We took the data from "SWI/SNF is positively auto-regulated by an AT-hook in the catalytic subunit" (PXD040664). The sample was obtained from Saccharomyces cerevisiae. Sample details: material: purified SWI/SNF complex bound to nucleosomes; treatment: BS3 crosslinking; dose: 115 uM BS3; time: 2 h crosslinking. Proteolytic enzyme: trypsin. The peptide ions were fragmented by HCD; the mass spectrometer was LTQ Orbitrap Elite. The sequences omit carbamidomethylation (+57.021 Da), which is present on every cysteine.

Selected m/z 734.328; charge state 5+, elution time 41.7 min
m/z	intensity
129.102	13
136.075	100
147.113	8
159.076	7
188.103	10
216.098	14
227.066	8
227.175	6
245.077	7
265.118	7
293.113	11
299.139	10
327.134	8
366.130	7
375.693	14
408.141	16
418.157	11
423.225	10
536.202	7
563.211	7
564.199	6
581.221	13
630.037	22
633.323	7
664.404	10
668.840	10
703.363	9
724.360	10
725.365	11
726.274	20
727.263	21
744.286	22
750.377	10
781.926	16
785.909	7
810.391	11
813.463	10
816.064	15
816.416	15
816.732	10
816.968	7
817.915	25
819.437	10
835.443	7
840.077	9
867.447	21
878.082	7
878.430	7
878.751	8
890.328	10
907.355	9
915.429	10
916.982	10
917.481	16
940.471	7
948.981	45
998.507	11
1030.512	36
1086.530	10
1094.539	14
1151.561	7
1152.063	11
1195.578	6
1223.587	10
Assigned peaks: 147.113 y(1); 423.225 y(3); 664.404 y(5); 703.363 y(11) 2+; 817.915 y(13) 2+; 867.447 y(14) 2+; 948.981 y(15) 2+; 1030.512 y(16) 2+; 1094.539 y(17) 2+; 1151.561 y(18) 2+; 1223.587 y(20) 2+; 816.064 y(20) 3+; 878.082 y(22) 3+; 216.098 b(2); 418.157 b(4); 581.221 b(5); 744.286 b(6); 907.355 b(7); 129.102 y(1)-H2O; 916.982 y(15)-CH4SO 2+; 940.471 y(15)-NH3 2+; 998.507 y(16)-CH4SO 2+; 563.211 b(5)-H2O; 564.199 b(5)-NH3; 726.274 b(6)-H2O; 727.263 b(6)-NH3; 890.328 b(7)-NH3; 188.103 a(2); 227.066 internal ED-H2O; 245.077 internal ED; 265.118 internal YE-CO; 293.113 internal YE; 299.139 internal YY-CO; 327.134 internal YY; 366.130 internal SDY; 408.141 internal YED; 136.075 immonium Y; 917.481 y(15)-CH4SO 2+ M+1; 1152.063 y(18) 2+ M+1
Likeliest peptide: NTSDYYYEDAGSNQYYVTQHDKM(+15.99)VDKIFEK
Confidence: 99%
PTMs: oxidation on M23; Molecular formula: C162H231N39O57S; Monoisotopic mass: 3666.6097 Da; Matched intensity: 71%; Bond coverage: 17 of 29; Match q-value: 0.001; From protein: SWI/SNF chromatin-remodeling complex subunit SWI1 (SWI1, P09547); Taxon: Saccharomyces cerevisiae; Measured neutral mass: 3666.604 Da; Residues whose order the peaks leave open: N1-T2, S3-D4, D9-A10, G11-S12, T18-Q19, H20-D25, K26-I27, F28-E29